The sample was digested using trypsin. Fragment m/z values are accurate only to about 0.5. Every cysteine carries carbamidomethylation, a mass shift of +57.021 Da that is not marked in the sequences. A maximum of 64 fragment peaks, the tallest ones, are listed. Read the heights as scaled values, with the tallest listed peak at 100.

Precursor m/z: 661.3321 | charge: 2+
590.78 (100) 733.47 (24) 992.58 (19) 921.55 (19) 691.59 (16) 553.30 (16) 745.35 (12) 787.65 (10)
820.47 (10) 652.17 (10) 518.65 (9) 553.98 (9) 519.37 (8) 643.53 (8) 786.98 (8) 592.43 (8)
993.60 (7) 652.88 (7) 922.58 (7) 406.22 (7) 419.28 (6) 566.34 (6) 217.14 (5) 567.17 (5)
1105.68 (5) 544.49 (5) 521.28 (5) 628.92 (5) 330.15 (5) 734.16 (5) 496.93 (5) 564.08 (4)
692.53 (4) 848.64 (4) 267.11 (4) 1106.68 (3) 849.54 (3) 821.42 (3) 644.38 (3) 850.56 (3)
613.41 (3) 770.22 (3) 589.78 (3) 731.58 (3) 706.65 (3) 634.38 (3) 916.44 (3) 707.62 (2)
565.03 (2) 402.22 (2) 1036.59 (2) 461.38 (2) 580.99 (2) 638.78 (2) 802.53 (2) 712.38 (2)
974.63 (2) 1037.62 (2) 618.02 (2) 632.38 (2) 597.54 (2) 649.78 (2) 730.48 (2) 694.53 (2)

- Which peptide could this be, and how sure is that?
  SEIATEVADMKK (prob. 0.99)

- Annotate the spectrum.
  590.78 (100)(none) 733.47 (24)(none) 992.58 (19)(y(9)) 921.55 (19)(y(8)) 691.59 (16)(y(6)) 553.30 (16)(y(10)²⁺) 745.35 (12)(none) 787.65 (10)(none)
820.47 (10)(y(7)) 652.17 (10)(p-H2O²⁺) 518.65 (9)(none) 553.98 (9)(none) 519.37 (8)(none) 643.53 (8)(none) 786.98 (8)(none) 592.43 (8)(y(5))
993.60 (7)(y(9) M+1) 652.88 (7)(none) 922.58 (7)(y(8) M+1) 406.22 (7)(y(3)) 419.28 (6)(none) 566.34 (6)(none) 217.14 (5)(b(2)) 567.17 (5)(none)
1105.68 (5)(y(10)) 544.49 (5)(none) 521.28 (5)(y(4)) 628.92 (5)(none) 330.15 (5)(b(3)) 734.16 (5)(none) 496.93 (5)(y(9)²⁺) 564.08 (4)(none)
692.53 (4)(y(6) M+1) 848.64 (4)(none) 267.11 (4)(none) 1106.68 (3)(y(10) M+1) 849.54 (3)(none) 821.42 (3)(y(7) M+1) 644.38 (3)(none) 850.56 (3)(none)
613.41 (3)(b(6)-H2O) 770.22 (3)(none) 589.78 (3)(none) 731.58 (3)(none) 706.65 (3)(none) 634.38 (3)(none) 916.44 (3)(b(9)) 707.62 (2)(none)
565.03 (2)(none) 402.22 (2)(none) 1036.59 (2)(none) 461.38 (2)(y(8)²⁺) 580.99 (2)(none) 638.78 (2)(none) 802.53 (2)(y(7)-H2O) 712.38 (2)(b(7)-H2O)
974.63 (2)(y(9)-H2O) 1037.62 (2)(none) 618.02 (2)(y(11)²⁺) 632.38 (2)(none) 597.54 (2)(none) 649.78 (2)(none) 730.48 (2)(b(7)) 694.53 (2)(none)

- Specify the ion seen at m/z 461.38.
  At m/z 461.38 the ion is y(8)²⁺, which denotes the last 8 residues (TEVADMKK), charge 2+.

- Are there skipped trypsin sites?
  1: after K11.

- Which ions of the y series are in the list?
  y3, y4, y5, y6, y7, y8, y9, y10 and y11.

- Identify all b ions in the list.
  b2, b3, b7 and b9.